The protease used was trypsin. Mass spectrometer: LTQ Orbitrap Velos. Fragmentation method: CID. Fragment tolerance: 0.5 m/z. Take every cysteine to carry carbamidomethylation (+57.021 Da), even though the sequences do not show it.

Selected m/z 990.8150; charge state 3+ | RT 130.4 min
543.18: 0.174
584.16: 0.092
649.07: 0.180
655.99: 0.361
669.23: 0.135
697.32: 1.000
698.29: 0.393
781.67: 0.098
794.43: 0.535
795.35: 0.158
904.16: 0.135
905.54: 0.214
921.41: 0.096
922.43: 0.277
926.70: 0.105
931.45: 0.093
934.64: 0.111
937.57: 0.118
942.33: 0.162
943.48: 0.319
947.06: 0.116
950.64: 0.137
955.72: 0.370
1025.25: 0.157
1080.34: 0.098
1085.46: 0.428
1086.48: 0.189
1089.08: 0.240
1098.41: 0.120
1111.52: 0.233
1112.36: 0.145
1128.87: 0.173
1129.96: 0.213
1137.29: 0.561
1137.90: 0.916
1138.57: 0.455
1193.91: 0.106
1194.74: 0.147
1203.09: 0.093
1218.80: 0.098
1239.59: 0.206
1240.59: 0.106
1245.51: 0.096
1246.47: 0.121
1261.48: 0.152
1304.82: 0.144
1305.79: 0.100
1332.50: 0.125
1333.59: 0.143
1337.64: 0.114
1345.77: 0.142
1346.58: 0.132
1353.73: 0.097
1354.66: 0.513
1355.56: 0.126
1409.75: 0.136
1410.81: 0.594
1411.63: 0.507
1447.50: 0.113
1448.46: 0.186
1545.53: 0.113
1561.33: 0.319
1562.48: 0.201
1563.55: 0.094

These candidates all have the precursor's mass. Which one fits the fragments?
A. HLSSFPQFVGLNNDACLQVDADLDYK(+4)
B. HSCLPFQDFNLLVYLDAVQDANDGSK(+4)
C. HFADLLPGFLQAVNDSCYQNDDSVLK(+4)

C, namely HFADLLPGFLQAVNDSCYQNDDSVLK(+4).

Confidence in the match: 99%
Peak labels:
ion	m/z
y8	922.43
y9	1085.46
y9++	543.18
y10	1245.51
y11	1332.50
y12	1447.50
y20++	1137.90
b5	584.16
b6	697.32
b10	1111.52
b11	1239.59
b12++	655.99
b13	1409.75
b17++	943.48
b18++	1025.25
b22++	1261.48
b23++	1304.82
b25++	1410.81
y7 or b7	794.43
y19++ or b19++	1089.08
b6 13C	698.29
y9 13C	1086.48
b10 13C	1112.36
b11 13C	1240.59